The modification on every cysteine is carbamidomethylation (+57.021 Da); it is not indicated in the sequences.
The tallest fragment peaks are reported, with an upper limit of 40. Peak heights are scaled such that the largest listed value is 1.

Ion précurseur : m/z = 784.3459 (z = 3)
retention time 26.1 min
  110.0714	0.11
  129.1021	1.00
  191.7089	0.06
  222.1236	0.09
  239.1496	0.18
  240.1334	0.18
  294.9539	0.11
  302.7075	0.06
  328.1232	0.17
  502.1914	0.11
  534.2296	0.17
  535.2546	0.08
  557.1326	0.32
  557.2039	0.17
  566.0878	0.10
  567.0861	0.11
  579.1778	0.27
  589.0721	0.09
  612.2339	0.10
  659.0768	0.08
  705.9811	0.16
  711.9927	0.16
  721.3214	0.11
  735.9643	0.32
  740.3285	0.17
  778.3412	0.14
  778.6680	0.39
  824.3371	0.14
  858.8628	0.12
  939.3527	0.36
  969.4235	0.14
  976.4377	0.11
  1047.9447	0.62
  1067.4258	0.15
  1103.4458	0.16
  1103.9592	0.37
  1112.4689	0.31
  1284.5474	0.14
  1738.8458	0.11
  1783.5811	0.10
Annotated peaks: 110.0714 [imm. H] | 239.1496 [b2-18] | 240.1334 [b2-17] | 328.1232 [y3] | 502.1914 [y5] | 534.2296 [y10(2+)] | 535.2546 [b4] | 612.2339 [y6-18] | 778.3412 [parent-18(3+)] | 778.6680 [parent-17(3+)] | 824.3371 [y8] | 939.3527 [y9] | 1047.9447 [y19(2+)] | 1103.4458 [y20-17(2+)]
Call: KQYDTYGEEGLKDGHQSSHGD, 90%
Elemental formula: C98H143N29O39
Explained intensity: 37%
Bond coverage: 7 of 20
Source protein: DnaJ homolog subfamily B member 11 (DNAJB11, Q9UBS4)
Species: Homo sapiens
Precursor neutral mass: 2350.016 Da
Stretches of unproven order: K1-Q2, Y3-D4, T5-L11, G14-Q16, H19-D21

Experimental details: Sample from Homo sapiens. For these spectra the fragmentation method was HCD.